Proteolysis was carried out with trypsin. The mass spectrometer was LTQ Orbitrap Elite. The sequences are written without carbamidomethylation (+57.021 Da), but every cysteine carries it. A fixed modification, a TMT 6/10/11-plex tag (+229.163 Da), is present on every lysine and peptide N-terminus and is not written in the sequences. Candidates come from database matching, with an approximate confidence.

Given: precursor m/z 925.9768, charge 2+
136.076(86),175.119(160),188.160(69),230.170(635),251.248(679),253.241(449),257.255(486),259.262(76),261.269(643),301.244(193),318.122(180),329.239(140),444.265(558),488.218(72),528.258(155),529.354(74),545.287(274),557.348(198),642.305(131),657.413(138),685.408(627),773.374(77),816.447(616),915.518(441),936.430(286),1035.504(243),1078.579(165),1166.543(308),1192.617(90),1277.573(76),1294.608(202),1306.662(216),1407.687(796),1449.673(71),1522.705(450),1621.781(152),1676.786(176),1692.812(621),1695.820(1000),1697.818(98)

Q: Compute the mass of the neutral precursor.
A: M = (m/z − 1.00728) × 2 = 1849.939 Da.

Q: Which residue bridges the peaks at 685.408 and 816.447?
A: A gap of 131.039 fits methionine (M), residue mass 131.040.

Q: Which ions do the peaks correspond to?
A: 175.119 y1+ +R, 545.287 y4+ +PLC, 773.374 y6+ +NN, 936.430 y7+ +Y, 1035.504 y8+ +V, 1166.543 y9+ +M, 1294.608 y10+ +Q, 1407.687 y11+ +L, 1522.705 y12+ +D, 329.239 b1+ +V, 444.265 b2+ +D, 557.348 b3+ +L, 685.408 b4+ +Q, 816.447 b5+ +M, 915.518 b6+ +V, 1078.579 b7+ +Y, 1192.617 b8+ +N, 1306.662 b9+ +N, 318.122 y2-NH3+, 528.258 y4-NH3+, 642.305 y5-NH3+, 1277.573 y10-NH3+, 301.244 a1+, 529.354 a3+, 657.413 a4+, 488.218 int(DLQM), 136.076 Y immonium, 230.170 whole tag

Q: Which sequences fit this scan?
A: {"VDLQMVYNNPLCR": "very strong"}

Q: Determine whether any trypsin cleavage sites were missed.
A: No missed cleavages.

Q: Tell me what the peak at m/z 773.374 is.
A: m/z 773.374 is y6+: the last 6 residues (NNPLCR), charge 1+.